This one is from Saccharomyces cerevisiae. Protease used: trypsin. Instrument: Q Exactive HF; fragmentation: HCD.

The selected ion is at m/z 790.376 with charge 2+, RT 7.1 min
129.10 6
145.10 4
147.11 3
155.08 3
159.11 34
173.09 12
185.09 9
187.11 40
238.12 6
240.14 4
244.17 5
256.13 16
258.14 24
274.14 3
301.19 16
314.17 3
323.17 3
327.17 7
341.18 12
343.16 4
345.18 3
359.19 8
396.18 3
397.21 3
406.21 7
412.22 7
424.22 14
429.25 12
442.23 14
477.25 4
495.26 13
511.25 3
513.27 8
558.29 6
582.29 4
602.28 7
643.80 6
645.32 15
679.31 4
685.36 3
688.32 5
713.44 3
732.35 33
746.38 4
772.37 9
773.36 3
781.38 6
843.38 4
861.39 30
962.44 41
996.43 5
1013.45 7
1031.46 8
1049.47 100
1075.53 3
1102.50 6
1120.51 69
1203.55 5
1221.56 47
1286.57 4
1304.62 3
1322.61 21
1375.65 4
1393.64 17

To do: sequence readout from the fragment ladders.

Taking the precursor at m/z 790.376 with its charge of 2+, we get a neutral mass of 1578.737 Da.

The y series goes from the C-terminus, and its starting value is water plus a proton (19.018):
y1 147.11: +128.09 = K
y2 244.17: +97.06 = P
y3 301.19: +57.02 = G
y4 429.25: +128.06 = Q
y5 558.29: +129.04 = E
y6 645.32: +87.03 = S
y7 732.35: +87.03 = S
y8 861.39: +129.04 = E
y9 962.44: +101.05 = T
y10 1049.47: +87.03 = S
y11 1120.51: +71.04 = A
y12 1221.56: +101.05 = T
y13 1322.61: +101.05 = T
y14 1393.64: +71.03 = A
Remainder from the last y ion to MH+: 186.10 = a gap that could be S + V

b fragments, read from the N-terminus, starting with one proton (1.007):
b2 187.11: +186.10 = a gap that could be S + V
b3 258.14: +71.03 = A
b4 359.19: +101.05 = T

So far the sequence reads {186.10}ATTASTESSEQGPK, with masses in place of the unread parts.

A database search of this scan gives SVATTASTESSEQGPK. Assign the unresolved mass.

186.10: SV, 186.100 by calculation
Calculated mass 1578.737 Da; observed 1578.737 Da.

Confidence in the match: near certain
Marked peaks: 147.11 -> y1, 244.17 -> y2, 301.19 -> y3, 429.25 -> y4, 558.29 -> y5, 645.32 -> y6, 732.35 -> y7, 861.39 -> y8, 962.44 -> y9, 1049.47 -> y10, 1120.51 -> y11, 1221.56 -> y12, 1322.61 -> y13, 1393.64 -> y14, 187.11 -> b2, 258.14 -> b3, 359.19 -> b4, 129.10 -> y1-H2O, 412.22 -> y4-NH3, 843.38 -> y8-H2O, 1031.46 -> y10-H2O, 1102.50 -> y11-H2O, 1203.55 -> y12-H2O, 602.28 -> y12-H2O++, 688.32 -> y14-H2O++, 240.14 -> b3-H2O, 341.18 -> b4-H2O, 442.23 -> b5-H2O, 513.27 -> b6-H2O, 159.11 -> a2, 145.10 -> int(AT-CO), 155.08 -> int(GP), 173.09 -> int(AT), 256.13 -> int(ATT-H2O), 274.14 -> int(ATT), 345.18 -> int(ATTA)